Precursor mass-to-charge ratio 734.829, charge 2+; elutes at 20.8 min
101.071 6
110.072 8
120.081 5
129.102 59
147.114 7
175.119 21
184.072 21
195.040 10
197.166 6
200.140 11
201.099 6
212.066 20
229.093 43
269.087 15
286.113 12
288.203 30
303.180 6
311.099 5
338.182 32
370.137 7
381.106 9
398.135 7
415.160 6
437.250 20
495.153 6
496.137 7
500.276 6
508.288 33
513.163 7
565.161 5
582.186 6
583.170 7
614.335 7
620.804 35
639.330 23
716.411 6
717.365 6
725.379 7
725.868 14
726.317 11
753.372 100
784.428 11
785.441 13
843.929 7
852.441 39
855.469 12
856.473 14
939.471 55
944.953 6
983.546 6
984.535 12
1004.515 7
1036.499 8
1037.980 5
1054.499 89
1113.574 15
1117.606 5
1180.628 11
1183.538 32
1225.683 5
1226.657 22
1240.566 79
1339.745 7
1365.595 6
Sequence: NNGEDSVNMAVYR (near certain)
PTMs: none
Chemical formula: C59H93N19O23S
Theoretical neutral mass: 1467.6412 Da
Matched intensity: 57%
Bond coverage: 11 of 12
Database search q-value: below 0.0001
Protein's organism: Akkermansia muciniphila
Order not fixed by the main ion series: none
Ion assignments:
m/z 175.12: y1
m/z 338.18: y2
m/z 437.25: y3
m/z 508.29: y4
m/z 639.33: y5
m/z 753.37: y6
m/z 852.44: y7
m/z 939.47: y8
m/z 1054.50: y9
m/z 1183.54: y10
m/z 1240.57: y11
m/z 229.09: b2
m/z 286.11: b3
m/z 415.16: b4
m/z 212.07: b2-NH3
m/z 269.09: b3-NH3
m/z 398.14: b4-NH3
m/z 201.10: a2
m/z 726.32: p-NH3++

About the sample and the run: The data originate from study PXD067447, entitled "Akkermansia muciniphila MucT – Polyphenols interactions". Organism(s): Akkermansia muciniphila ATCC BAA-835. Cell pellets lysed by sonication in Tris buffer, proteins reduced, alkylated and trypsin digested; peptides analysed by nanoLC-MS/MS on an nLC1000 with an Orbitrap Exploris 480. Experimental condition: strain: MucT (ATCC BAA-835); material: cells; medium: basal medium; treatment: vehicle control; time: 12 h. Digestion enzyme: trypsin. How were the spectra acquired? On Orbitrap Exploris 480, using HCD.